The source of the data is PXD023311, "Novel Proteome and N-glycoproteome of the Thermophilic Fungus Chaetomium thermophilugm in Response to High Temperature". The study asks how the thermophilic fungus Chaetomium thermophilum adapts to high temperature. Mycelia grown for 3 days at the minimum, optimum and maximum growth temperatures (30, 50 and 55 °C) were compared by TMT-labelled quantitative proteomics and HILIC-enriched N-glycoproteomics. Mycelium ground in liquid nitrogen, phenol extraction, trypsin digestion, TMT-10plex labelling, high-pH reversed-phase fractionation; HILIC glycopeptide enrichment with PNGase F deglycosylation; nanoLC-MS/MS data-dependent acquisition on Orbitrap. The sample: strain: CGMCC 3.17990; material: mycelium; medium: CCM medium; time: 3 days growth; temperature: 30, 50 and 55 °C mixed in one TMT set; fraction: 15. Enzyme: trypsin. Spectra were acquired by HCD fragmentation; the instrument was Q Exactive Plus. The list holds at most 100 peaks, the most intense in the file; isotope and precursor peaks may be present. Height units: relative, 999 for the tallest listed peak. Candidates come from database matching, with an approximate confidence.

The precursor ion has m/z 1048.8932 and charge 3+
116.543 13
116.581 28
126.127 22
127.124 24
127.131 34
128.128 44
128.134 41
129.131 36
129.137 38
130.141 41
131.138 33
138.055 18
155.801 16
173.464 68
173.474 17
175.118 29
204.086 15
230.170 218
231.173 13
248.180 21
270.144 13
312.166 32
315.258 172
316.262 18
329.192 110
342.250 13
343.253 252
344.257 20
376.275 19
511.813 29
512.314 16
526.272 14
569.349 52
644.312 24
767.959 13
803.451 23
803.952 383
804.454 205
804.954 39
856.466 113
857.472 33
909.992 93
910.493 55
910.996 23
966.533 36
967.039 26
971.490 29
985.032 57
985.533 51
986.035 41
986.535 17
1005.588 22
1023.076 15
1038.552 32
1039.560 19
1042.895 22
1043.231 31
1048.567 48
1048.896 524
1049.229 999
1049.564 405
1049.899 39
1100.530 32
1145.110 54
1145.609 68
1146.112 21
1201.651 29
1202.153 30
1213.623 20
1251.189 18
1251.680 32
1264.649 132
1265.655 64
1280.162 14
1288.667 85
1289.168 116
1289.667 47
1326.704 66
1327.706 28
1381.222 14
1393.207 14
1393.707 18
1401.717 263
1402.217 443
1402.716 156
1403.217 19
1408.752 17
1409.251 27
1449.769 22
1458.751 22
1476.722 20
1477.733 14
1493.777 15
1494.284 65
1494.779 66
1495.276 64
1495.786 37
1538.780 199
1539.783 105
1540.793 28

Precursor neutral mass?
Take the m/z, subtract 1.00728, multiply what remains by 3, and you get 3143.658 Da.

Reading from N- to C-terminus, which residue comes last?
Residue: arginine (R).

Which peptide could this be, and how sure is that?
[TMT6plex]-IPEPSIRPSVVSDPDLLEDLVWEPGR
Estimated confidence: firm
Alternatives: none

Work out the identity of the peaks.
y1	175.12
y3	329.19
y5	644.31
y7	856.47
y8	971.49
y9	1100.53
y10	1213.62
y11	1326.70
y13	1538.78
y23^2	1288.67
y25^2	1401.72
b1	343.25
b3	569.35
b7^2	511.81
b13^2	803.95
b15^2	909.99
b16^2	966.53
b17^2	1023.08
b19^2	1145.11
b20^2	1201.65
b21^2	1251.19
b23^2	1408.75
y3-17	312.17
y23-17^2	1280.16
b7-17	1005.59
a1	315.26
prec-18^3	1042.90
prec^3	1048.90
whole tag	230.17
tag reporter	126.13
tag reporter	127.12
tag reporter	127.13
tag reporter	128.13
tag reporter	128.13
tag reporter	129.13
tag reporter	129.14
tag reporter	130.14
tag reporter	131.14
whole tag iso1	231.17
a1 iso1	316.26
b1 iso1	344.26
b7^2 iso1	512.31
b13^2 iso1	804.45
b13^2 iso2	804.95
y7 iso1	857.47
b15^2 iso1	910.49
b15^2 iso2	911.00
b16^2 iso1	967.04
prec-18^3 iso1	1043.23
prec^3 iso1	1049.23
prec^3 iso2	1049.56
prec^3 iso3	1049.90
b19^2 iso1	1145.61
b19^2 iso2	1146.11
b20^2 iso1	1202.15
b21^2 iso1	1251.68
y23^2 iso1	1289.17
y23^2 iso2	1289.67
y11 iso1	1327.71
y25^2 iso1	1402.22
y25^2 iso2	1402.72
y25^2 iso3	1403.22
b23^2 iso1	1409.25
y13 iso1	1539.78
y13 iso2	1540.79

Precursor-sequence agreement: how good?
Using the theoretical m/z of 1048.8975, one obtains an error of -4.1 ppm.